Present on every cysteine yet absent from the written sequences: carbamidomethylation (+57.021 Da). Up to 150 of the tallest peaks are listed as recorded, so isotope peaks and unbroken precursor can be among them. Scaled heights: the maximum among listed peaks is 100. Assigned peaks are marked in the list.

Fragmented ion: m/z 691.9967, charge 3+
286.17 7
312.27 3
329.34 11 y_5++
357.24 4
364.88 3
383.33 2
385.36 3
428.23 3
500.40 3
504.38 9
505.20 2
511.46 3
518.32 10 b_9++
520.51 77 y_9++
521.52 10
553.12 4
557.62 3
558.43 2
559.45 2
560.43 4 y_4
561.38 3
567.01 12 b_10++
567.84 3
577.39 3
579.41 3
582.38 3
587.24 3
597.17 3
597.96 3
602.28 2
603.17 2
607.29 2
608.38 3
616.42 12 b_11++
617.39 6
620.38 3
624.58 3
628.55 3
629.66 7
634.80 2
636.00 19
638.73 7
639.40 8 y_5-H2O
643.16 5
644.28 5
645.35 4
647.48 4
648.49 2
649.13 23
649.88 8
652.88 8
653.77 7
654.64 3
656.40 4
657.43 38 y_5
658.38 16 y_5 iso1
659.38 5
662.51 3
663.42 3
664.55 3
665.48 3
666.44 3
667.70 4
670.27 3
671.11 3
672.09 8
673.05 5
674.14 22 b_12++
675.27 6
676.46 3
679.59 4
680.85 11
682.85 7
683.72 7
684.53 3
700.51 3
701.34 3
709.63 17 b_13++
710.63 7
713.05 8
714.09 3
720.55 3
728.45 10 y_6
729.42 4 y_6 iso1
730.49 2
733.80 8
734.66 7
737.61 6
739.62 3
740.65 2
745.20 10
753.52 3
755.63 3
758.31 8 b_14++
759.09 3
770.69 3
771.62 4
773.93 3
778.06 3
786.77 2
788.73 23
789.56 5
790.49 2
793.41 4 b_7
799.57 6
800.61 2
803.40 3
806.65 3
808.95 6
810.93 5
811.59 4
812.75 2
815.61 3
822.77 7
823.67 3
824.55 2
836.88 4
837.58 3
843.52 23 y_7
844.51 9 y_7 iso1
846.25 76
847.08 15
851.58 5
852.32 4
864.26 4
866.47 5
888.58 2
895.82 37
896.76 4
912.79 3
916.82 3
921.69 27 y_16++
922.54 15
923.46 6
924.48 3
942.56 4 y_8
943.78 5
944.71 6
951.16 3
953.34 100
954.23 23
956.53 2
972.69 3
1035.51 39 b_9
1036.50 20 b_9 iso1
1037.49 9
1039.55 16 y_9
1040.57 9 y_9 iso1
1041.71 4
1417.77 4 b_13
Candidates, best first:
  TMDEMGKEIPVDAPWQAR - 0.99
Formula: C89H140N24O29S2 | Intensity explained: 33% | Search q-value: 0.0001 | Protein's organism: Rattus norvegicus

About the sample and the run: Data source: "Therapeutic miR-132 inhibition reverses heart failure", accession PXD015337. Sample source (organism): Rattus norvegicus. Experimental condition: material: neonatal rat cardiomyocytes, membrane protein fraction. Proteins were digested with trypsin. MS/MS acquired on Orbitrap Fusion Lumos. Fragment m/z values are accurate only to about 0.5.